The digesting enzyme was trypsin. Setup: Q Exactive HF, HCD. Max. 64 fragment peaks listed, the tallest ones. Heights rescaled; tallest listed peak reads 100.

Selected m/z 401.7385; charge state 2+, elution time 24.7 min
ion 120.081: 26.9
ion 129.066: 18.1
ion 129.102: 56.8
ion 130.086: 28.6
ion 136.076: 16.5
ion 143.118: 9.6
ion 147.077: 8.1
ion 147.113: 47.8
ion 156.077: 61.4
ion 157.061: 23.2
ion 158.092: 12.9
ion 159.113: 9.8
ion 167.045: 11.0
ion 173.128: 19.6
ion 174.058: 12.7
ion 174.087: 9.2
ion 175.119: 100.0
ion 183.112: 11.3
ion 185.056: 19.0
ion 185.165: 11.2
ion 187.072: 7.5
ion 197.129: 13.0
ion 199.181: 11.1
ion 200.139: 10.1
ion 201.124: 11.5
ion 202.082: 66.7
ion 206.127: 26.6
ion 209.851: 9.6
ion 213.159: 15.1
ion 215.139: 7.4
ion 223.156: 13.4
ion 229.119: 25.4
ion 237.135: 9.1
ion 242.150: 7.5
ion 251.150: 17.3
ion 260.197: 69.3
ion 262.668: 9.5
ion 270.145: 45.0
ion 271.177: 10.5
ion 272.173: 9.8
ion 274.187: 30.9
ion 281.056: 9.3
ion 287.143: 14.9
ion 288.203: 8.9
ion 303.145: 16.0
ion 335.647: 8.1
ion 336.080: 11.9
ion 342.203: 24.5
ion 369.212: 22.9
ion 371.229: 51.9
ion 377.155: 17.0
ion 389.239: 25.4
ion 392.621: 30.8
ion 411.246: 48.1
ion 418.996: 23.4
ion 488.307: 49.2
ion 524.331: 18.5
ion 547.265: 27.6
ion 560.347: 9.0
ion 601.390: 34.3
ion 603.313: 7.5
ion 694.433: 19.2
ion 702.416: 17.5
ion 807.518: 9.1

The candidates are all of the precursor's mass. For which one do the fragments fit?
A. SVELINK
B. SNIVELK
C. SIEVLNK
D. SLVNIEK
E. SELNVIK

B, that is, SNIVELK. The number of matched b and y ions is 1 for A, 6 for B, 2 for C, 3 for D and 2 for E.

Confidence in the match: 99%
Annotated peaks:
129.102: y1-H2O
130.086: y1-NH3
147.113: y1
174.087: a2
185.056: b2-NH3
202.082: b2
260.197: y2
342.203: internal-IVE
371.229: y3-H2O
389.239: y3
488.307: y4
601.390: y5